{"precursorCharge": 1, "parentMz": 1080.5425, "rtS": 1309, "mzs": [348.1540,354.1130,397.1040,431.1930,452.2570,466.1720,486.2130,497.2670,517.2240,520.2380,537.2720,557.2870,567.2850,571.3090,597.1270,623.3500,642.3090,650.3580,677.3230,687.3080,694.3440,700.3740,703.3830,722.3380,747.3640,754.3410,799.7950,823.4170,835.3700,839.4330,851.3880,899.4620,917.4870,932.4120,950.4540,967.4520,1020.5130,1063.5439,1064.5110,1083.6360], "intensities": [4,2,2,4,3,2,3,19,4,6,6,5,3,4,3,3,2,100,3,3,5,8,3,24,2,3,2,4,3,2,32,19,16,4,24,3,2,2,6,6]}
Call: IMADIRAQY
Reliability: confident
Other contenders: none close
Molecular formula: C47H77N13O14S
Monoisotopic mass: 1079.5434 Da
Precursor error: -7.5 ppm
Explained intensity: 49%
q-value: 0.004
Residues the ladder does not order: M2-D4, A7-Q8
Explained peaks: 431.1930: b4, 520.2380: y4-NH3, 537.2720: y4, 650.3580: y5, 700.3740: b6, 747.3640: y6-H2O, 899.4620: b8, 950.4540: y8-NH3, 967.4520: y8

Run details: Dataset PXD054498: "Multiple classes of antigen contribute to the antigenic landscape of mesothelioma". Sample species: Homo sapiens. The sample: material: pleural effusion cells; clinical group: epithelioid malignant pleural mesothelioma; extract: HLA class I peptides (W6/32 immunoprecipitation). Data were acquired on peptides that had not been treated with a protease. The peptides were measured on Bruker Daltonics timsTOF series.